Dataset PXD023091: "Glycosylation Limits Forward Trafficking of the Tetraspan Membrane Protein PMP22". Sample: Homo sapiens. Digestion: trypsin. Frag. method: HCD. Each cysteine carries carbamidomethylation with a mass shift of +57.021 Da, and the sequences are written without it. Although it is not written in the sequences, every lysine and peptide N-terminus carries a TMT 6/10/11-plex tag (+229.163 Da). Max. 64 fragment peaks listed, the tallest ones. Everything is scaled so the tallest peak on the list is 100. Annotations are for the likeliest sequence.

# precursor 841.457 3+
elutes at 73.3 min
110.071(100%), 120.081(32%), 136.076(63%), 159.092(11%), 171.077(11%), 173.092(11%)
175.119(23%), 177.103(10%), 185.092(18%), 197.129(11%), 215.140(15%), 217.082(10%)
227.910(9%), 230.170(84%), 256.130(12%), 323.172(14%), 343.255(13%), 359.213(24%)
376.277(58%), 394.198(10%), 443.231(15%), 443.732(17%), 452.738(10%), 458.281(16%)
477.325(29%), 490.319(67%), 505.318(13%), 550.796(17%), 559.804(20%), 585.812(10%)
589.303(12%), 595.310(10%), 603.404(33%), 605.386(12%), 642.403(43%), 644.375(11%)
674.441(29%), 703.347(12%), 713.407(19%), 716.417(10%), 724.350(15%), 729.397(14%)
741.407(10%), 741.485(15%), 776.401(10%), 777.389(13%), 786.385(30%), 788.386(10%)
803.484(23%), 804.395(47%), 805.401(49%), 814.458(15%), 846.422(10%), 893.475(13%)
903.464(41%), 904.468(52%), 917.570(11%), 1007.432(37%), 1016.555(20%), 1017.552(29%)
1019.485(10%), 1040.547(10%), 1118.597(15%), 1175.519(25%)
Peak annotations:
mz,ion
230.170,whole tag
359.213,b1+
376.277,y1+
490.319,y2+
589.303,b3+
603.404,y3+
674.441,y4+
703.347,b5+
776.401,a6+
786.385,b6-H2O+
803.484,y5+
804.395,b6+
805.401,b6+ iso1
903.464,b7+
1016.555,b8+
Interpretation: ETEGGTVLTATTSELEAINK [99%]
Mods: only the fixed ones
Calculated mass: 2521.3529 Da
Matched intensity: 37%
Bonds covered: 11 of 19
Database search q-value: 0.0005
Protein match: Structural maintenance of chromosomes protein 3 (SMC3, Q9UQE7)
Residues: 852-871
Taxon: Homo sapiens
Order not fixed by the main ion series: T2-E3, T9-L15